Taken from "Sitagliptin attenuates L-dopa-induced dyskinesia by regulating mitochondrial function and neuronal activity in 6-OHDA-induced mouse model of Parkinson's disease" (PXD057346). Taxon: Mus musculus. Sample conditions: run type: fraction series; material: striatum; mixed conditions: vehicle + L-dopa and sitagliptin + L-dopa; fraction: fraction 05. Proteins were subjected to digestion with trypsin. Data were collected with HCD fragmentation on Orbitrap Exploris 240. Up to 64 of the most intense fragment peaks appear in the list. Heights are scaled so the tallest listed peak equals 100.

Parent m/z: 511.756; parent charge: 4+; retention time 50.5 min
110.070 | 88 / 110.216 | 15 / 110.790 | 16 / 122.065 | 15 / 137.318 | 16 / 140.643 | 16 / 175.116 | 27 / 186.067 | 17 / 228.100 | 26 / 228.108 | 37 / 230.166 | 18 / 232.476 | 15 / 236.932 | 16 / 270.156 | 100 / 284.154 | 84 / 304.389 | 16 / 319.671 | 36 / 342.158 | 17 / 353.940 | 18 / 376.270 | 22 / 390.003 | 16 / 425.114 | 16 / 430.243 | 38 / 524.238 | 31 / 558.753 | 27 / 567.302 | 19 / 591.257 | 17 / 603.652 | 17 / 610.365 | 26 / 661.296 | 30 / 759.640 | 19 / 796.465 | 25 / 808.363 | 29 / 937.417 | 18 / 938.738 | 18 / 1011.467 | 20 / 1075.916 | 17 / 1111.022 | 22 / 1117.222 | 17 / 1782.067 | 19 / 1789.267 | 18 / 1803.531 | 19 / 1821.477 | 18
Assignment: [+229.1629]-EAHAILPM[+15.9949]QFHSFDR
Est. probability: 99%
PTMs: a TMT 6/10/11-plex tag on the N-terminus and oxidation on M8; Calculated mass: 2043.0199 Da; Bonds covered: 7 of 14; From protein: Neurobeachin (Nbea, Q9EPN1); Residues: 1765-1779; Order not shown by the fragments: E1-A2, I5-Q9, S12-D14
Marked peaks: 110.070 immonium H, 175.116 y1, 230.166 tag ion, 284.154 b3++, 319.671 b4++, 430.243 b2, 524.238 y4, 567.302 b3, 661.296 y5, 808.363 y6